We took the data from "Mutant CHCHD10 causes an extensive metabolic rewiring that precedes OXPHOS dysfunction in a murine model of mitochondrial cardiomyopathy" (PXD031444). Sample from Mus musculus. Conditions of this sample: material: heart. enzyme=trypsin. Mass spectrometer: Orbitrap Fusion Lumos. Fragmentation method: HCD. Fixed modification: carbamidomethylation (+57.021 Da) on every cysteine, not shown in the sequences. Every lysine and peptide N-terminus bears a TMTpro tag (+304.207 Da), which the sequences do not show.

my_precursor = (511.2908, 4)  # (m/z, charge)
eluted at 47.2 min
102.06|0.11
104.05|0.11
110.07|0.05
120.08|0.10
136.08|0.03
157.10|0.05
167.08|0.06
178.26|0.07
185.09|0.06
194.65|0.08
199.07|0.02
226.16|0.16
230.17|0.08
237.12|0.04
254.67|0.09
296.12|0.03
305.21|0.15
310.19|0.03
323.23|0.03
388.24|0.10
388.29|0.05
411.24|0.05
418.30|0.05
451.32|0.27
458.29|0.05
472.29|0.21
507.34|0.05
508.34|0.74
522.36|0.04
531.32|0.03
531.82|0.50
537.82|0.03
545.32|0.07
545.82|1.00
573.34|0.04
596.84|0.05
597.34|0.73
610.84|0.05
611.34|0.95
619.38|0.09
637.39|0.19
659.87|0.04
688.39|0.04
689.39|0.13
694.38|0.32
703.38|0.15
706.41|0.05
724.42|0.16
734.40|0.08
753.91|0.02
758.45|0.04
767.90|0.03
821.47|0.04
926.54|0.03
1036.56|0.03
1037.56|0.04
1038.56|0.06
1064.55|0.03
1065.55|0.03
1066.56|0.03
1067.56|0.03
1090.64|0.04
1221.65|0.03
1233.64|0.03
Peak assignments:
| m/z | ion |
|---|---|
| 102.06 | imm(E) |
| 104.05 | imm(M) |
| 120.08 | imm(F) |
| 157.10 | internal-PS-CO |
| 167.08 | internal-PS-H2O |
| 185.09 | internal-PS |
| 226.16 | y1^2 |
| 254.67 | y2^2 |
| 305.21 | cleaved tag |
| 310.19 | y3-H2O^2 |
| 388.24 | b4^2 |
| 411.24 | y5^2 |
| 418.30 | b1 |
| 451.32 | y1 |
| 472.29 | b6^2 |
| 508.34 | y2 |
| 545.82 | b7^2 |
| 611.34 | b8^2 |
| 619.38 | b3 |
| 637.39 | y3 |
| 659.87 | b9^2 |
| 694.38 | b10-H2O^2 |
| 703.38 | b10^2 |
| 706.41 | y4-H2O |
| 724.42 | y4 |
| 758.45 | b4-NH3 |
| 767.90 | b11^2 |
| 821.47 | y5 |
| 926.54 | b6-NH3 |
| 1090.64 | b7 |
Possible peptides: {"ISNRPAFMPSEGK": "99%"}
Intensity explained: 67%; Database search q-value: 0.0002; Residues the ladder does not order: S2-N3, P5-A6